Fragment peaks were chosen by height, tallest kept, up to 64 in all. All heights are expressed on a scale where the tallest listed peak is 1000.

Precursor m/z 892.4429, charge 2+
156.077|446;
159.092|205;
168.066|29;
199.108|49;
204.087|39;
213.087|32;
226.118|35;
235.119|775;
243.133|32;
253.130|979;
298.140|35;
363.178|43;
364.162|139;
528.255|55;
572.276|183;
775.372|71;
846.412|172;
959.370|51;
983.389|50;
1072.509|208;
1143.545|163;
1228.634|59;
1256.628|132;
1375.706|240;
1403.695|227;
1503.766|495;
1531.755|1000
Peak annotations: 156.077 y1; 253.130 y2; 528.255 y4; 775.372 b7; 846.412 b8; 1072.509 b10; 1143.545 b11; 572.276 b11++; 1256.628 b12; 1403.695 b13; 1531.755 b14; 235.119 y2-H2O; 363.178 y3-H2O; 364.162 y3-NH3; 1228.634 a12; 1375.706 a13; 1503.766 a14; 226.118 internal-QP; 298.140 internal-EAP
Ranking: {"VGGERFEAPEALFQPH": "near certain"}
Modified residues: none
Elemental formula: C81H118N22O24
Theoretical neutral mass: 1782.8689 Da
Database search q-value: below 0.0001
Protein: Actin-related protein 2 (Actr2, P61161)
Organism: Mus musculus
Measured neutral mass: 1782.871 Da
Stretches of unproven order: V1-E7, P9-E10

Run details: The peptides were analyzed without enzymatic digestion. The spectra were recorded on Q Exactive.